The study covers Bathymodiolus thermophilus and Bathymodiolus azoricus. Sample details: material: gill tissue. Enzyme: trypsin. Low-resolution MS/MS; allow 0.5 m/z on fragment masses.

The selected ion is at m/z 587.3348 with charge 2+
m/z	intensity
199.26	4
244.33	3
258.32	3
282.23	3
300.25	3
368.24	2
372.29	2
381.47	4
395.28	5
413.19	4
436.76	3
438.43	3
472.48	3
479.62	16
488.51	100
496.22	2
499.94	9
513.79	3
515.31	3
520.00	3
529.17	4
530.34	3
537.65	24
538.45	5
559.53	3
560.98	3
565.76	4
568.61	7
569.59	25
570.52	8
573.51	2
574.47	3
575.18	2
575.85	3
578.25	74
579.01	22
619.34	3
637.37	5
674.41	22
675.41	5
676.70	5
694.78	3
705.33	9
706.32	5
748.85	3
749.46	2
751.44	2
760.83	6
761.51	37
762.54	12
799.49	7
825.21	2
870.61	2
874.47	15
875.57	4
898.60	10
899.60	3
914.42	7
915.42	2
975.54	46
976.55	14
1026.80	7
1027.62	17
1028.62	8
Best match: VVTLSHGGYIK
Assignment confidence: 99%
Modified residues: none | Elemental formula: C54H88N14O15 | Precursor error: -0.3 ppm | Matched intensity: 62% | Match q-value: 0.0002 | Residues the ladder does not order: none
Fragment ions: 674.41 = y6 | 761.51 = y7 | 874.47 = y8 | 975.54 = y9 | 488.51 = y9^2+ | 199.26 = b2 | 300.25 = b3 | 413.19 = b4 | 637.37 = b6 | 751.44 = b8 | 914.42 = b9 | 1027.62 = b10 | 282.23 = b3-H2O | 395.28 = b4-H2O | 619.34 = b6-H2O | 578.25 = precursor-H2O^2+ | 675.41 = y6 13C | 762.54 = y7 13C | 875.57 = y8 13C | 915.42 = b9 13C | 976.55 = y9 13C | 1028.62 = b10 13C